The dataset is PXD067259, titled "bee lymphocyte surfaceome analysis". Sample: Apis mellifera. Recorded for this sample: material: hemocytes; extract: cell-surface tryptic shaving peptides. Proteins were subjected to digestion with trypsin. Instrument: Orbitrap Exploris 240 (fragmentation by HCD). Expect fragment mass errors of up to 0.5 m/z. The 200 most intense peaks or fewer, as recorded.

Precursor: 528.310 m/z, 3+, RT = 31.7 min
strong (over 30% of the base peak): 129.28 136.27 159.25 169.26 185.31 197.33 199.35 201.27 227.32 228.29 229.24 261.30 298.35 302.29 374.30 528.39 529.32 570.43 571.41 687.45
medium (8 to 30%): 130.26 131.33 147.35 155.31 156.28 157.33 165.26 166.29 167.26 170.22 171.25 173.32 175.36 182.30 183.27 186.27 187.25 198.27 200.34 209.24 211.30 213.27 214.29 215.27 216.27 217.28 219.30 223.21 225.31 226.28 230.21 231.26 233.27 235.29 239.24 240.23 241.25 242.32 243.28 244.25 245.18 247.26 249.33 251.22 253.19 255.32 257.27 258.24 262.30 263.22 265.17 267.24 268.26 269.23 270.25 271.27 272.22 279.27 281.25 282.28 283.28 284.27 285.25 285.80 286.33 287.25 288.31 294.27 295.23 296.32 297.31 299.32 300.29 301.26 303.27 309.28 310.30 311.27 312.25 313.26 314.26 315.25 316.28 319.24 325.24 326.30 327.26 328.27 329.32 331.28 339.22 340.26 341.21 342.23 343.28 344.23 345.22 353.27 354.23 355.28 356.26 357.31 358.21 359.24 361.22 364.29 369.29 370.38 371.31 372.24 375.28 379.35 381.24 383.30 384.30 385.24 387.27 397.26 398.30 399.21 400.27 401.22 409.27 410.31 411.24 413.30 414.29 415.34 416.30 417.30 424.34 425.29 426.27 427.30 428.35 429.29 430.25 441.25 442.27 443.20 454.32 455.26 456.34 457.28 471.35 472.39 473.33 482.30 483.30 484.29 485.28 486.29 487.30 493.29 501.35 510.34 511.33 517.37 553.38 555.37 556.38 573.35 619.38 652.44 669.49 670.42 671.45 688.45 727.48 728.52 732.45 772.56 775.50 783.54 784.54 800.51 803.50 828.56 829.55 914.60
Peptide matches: {"KETITNINVPVLNK": "99%"}
Mods: none
Formula: C70H123N19O22
Calculated mass: 1581.9090 Da
Intensity explained: 11%
Cleavages seen: 10 of 13
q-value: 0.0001
Protein match: Kinectin isoform X1 (LOC409414, A0A7M7L2R2)
Observed mass: 1581.908 Da
Residues the ladder does not order: K1-E2, T3-I4, N13-K14
Identified fragments:
y2 261.30
y3 374.30
y4 473.33
y5 570.43
y6 669.49
y7 783.54
b2 258.24
b4 472.39
b5 573.35
b6 687.45
b7 800.51
b8 914.60
y3 M+1 375.28
y5 M+1 571.41
b6 M+1 688.45